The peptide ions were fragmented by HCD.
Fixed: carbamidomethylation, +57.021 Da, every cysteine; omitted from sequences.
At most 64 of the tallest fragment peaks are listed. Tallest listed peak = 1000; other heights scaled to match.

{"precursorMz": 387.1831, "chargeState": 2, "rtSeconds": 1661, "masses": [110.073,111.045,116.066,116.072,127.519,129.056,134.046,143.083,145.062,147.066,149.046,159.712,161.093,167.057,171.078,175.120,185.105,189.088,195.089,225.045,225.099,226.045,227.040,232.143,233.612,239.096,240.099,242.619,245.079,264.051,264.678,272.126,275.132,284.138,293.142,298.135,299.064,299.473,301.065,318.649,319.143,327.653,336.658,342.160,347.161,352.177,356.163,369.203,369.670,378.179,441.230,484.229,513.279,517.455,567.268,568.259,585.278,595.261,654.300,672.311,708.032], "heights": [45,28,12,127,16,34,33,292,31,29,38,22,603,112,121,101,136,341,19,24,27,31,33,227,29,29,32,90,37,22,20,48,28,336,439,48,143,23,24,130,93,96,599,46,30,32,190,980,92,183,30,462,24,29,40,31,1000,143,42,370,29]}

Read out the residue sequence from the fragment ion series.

Neutral precursor mass: 772.352 Da, from m/z 387.1831 at charge 2+.

y series, read from the C-terminus, beginning at water plus a proton (19.018):
y1 175.120: +156.102 = R
y2 232.143: +57.023 = G
y3 369.203: +137.060 = H
y4 484.229: +115.026 = D
y5 585.278: +101.049 = T
y6 672.311: +87.033 = S
Difference between MH+ and the last y ion: 101.05 = T

Answer: the peptide is TSTDHGR, with calculated mass 772.346 Da.

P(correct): 99%
Peak identities:
585.278: y5
369.203: y3
161.093: a2
336.658: y6^2
484.229: y4
293.142: y5^2
672.311: y6
189.088: b2
284.138: y5-H2O^2
232.143: y2
378.179: precursor-H2O^2
171.078: b2-H2O
175.120: y1
327.653: y6-H2O^2
242.619: y4^2
272.126: b3-H2O
110.073: immonium H
654.300: y6-H2O
567.268: y5-H2O
352.177: y3-NH3
233.612: y4-H2O^2
195.089: int HG